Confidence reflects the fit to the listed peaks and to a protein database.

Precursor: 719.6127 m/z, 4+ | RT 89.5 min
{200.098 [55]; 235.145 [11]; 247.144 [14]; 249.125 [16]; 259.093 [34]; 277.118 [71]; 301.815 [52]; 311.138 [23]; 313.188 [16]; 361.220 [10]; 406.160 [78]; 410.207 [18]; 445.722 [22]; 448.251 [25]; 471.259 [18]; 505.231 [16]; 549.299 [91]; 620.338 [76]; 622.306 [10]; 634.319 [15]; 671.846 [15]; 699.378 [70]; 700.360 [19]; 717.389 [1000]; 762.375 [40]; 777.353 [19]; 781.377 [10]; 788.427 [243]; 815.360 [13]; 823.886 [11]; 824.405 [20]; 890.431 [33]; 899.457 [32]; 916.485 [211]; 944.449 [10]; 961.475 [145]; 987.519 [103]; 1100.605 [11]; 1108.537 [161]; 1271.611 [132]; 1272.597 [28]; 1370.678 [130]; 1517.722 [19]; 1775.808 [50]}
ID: LGGDKYQQAFYVFEELAQAPATSSVR (0.99)
Mods: none; Source protein: Coatomer subunit epsilon (SMACR_02690, A0A8S9A5W7); Position in protein: 181-206; Precursor neutral mass: 2874.422 Da
Fragment ions: y3 361.220, y4 448.251, y5 549.299, y6 620.338, y7 717.389, y8 788.427, y9 916.485, y10 987.519, y11 1100.605, b5 471.259, b6 634.319, b7 762.375, b8 890.431, b8++ 445.722, b9 961.475, b10 1108.537, b11 1271.611, b12 1370.678, b14++ 823.886, b15 1775.808, y7-H2O 699.378, y7-NH3 700.360, y9-NH3 899.457, b9-NH3 944.449, internal VF 247.144, internal FE-CO 249.125, internal EE 259.093, internal FE 277.118, internal FY 311.138, internal LAQ 313.188, internal FEE 406.160, internal FYV 410.207, internal VFEE 505.231

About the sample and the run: The sample was taken from Sordaria macrospora. Experimental condition: strain: R19027 (wild type); genotype: wild type; genome: PRJNA391581; material: mycelium; time: 7 days; medium: BMM liquid medium; method: trypsin digestion, pH 8. enzyme=trypsin.